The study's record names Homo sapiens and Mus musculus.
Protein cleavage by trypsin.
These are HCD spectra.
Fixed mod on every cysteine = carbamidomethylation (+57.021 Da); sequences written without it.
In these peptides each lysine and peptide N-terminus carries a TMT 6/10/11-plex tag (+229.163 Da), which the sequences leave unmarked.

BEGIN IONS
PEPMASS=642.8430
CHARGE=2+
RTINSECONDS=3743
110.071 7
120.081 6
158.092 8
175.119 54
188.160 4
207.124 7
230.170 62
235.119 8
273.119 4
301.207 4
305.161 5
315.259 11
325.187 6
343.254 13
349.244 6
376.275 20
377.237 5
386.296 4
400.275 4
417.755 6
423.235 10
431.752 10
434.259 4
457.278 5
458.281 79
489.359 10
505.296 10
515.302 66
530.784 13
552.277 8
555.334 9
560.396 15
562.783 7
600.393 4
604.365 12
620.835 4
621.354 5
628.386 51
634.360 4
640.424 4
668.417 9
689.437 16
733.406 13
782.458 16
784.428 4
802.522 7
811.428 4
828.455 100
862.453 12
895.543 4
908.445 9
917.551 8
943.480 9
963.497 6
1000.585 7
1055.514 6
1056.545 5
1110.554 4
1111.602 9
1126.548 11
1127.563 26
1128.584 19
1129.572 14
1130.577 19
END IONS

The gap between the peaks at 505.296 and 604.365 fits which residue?
For a gap of 99.069, the match is valine (V), with residue mass 99.068.

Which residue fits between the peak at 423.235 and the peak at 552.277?
The observed gap, 129.042, agrees with the residue mass of glutamate (E), 129.043.

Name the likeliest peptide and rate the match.
1. FGAVEETFR (0.99)

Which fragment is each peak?
230.170 cleaved tag
175.119 y1
733.406 b5
862.453 b6
604.365 b4
505.296 b3
423.235 y3
908.445 y8
552.277 y4
158.092 y1-NH3
963.497 b7
120.081 imm. F
349.244 a1
305.161 y2-NH3
377.237 b1
434.259 b2

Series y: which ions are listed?
y1, y3, y4 and y8.

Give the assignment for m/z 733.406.
Assignment for m/z 733.406: b5, i.e. the first 5 residues (FGAVE), charge 1+.

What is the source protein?
Hydroxysteroid dehydrogenase-like protein 2 (Hsdl2, Q2TPA8, Mus musculus), residues 379 to 387.